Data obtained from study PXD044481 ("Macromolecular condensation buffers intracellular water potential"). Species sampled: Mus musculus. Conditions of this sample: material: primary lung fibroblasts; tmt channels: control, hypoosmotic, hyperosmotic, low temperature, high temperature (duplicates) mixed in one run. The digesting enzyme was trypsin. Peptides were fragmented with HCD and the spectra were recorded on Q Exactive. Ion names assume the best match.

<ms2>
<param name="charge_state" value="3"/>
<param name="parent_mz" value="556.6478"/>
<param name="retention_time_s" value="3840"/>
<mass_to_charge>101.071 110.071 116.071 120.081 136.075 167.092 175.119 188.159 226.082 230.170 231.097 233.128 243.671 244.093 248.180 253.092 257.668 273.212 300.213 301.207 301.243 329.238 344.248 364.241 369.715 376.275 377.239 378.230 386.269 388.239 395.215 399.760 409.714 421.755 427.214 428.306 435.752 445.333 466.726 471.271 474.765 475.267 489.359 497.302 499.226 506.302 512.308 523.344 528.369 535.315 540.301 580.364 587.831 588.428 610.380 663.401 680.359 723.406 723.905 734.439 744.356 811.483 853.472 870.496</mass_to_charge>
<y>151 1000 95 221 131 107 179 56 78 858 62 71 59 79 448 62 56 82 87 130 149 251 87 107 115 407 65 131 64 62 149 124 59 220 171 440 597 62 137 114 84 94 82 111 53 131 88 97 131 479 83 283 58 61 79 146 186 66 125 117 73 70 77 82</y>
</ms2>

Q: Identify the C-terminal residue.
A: K = lysine.

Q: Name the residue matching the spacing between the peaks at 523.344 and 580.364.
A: The gap comes to 57.020. The residue that fits is glycine (G), residue mass 57.021.

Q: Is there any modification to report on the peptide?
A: Modified: yes (a TMT 6/10/11-plex tag on the N-terminus, oxidation on M7 and a TMT 6/10/11-plex tag on K10).

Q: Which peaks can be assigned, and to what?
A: 376.275 = y(1) | 523.344 = y(2) | 580.364 = y(3) | 386.269 = b(1) | 257.668 = b(2) 2+ | 870.496 = b(5) | 435.752 = b(5) 2+ | 471.271 = b(6) 2+ | 663.401 = y(4)-CH4SO | 734.439 = y(5)-CH4SO | 497.302 = b(2)-NH3 | 610.380 = b(3)-NH3 | 853.472 = b(5)-NH3 | 535.315 = prec-CH4SO 3+ | 101.071 = imm(Q) | 120.081 = imm(F) | 230.170 = whole tag

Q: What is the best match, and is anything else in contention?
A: (+229.16)-RQIQDAM(+15.99)GFK(+229.16) (confident, 99%)